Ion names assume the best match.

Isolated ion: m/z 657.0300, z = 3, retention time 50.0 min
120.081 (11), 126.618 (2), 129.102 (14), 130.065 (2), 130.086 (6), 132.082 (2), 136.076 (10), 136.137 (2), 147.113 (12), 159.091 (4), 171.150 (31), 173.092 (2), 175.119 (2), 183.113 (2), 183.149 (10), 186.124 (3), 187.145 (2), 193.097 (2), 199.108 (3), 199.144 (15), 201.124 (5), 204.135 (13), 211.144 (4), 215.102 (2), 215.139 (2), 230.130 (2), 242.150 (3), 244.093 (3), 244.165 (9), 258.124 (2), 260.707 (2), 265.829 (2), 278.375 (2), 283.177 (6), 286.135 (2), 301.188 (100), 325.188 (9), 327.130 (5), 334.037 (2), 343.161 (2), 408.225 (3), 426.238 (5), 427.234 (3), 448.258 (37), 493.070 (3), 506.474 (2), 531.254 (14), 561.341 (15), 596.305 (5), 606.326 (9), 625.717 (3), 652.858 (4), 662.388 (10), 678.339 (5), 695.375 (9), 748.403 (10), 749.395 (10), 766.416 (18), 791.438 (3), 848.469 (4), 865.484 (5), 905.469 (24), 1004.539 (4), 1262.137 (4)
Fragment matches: {"147.113": "y1", "204.135": "y2", "301.188": "y3", "448.258": "y4", "561.341": "y5", "662.388": "y6", "905.469": "y8", "1004.539": "y9", "199.144": "b2", "129.102": "y1-H2O", "130.086": "y1-NH3", "186.124": "y2-H2O", "283.177": "y3-H2O", "171.150": "a2", "173.092": "internal TA", "183.149": "internal PI-CO", "187.145": "internal TL-CO", "199.108": "internal TP", "211.144": "internal PI", "215.102": "internal VD", "215.139": "internal TL", "242.150": "internal AAV", "244.093": "internal DQ", "343.161": "internal VDQ", "120.081": "imm F"}
Top hit: VVPIN(+0.98)TPTAAVDQTLFPGK
Confidence: 0.55
Alternative assignments: VVPINTPTAAVDQTLFPGK isolated at M+1 0.45
Protein: tRNA (34-2'-O)-methyltransferase regulator WDR6 (WDR6, Q9NNW5)
Taxon: Homo sapiens

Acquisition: The sample was taken from Homo sapiens. Digestion enzyme: trypsin. Peptide fragmentation: HCD.